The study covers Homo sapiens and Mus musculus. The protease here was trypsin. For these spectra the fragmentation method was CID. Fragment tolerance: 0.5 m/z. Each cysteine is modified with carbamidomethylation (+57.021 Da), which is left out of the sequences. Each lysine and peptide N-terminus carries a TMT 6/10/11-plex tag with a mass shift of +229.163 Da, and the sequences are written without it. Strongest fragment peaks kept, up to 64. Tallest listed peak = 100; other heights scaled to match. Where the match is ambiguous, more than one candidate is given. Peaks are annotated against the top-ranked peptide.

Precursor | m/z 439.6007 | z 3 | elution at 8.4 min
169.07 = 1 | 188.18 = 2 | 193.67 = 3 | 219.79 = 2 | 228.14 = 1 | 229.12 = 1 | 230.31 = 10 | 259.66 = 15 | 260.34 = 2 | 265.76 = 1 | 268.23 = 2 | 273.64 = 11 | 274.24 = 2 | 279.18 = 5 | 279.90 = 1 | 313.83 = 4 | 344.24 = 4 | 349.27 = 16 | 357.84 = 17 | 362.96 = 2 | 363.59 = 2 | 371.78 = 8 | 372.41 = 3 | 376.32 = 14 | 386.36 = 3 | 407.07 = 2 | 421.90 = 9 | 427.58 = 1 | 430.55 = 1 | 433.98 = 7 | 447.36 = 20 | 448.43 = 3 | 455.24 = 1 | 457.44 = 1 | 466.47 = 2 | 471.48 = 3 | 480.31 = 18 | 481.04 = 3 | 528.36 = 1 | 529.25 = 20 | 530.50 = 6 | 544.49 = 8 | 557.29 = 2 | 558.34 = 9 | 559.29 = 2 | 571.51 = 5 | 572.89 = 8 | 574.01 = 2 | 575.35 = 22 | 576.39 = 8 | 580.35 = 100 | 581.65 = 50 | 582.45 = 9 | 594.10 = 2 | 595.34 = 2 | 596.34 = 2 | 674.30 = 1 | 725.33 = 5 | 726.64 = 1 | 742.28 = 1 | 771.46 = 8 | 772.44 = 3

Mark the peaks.
193.67 b1^2 | 273.64 b2^2 | 371.78 b4^2 | 376.32 y1 | 447.36 y2 | 448.43 y2 isotope | 466.47 y6^2 | 471.48 b6^2 | 529.25 b2-17 | 558.34 y3-17 | 559.29 y3-17 isotope | 575.35 y3 | 576.39 y3 isotope | 771.46 y5 | 772.44 y5 isotope

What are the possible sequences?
{"RCPVQAK": 0.99}

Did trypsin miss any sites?
Yes: after R1 (1 in all).

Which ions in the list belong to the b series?
b1, b2, b4 and b6.

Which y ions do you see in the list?
y1, y2, y3, y5 and y6.

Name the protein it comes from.
Eukaryotic translation initiation factor 2-alpha kinase 1 (EIF2AK1, Q9BQI3, Homo sapiens), residues 552 to 558; the same sequence is also encoded elsewhere (other genes: 1).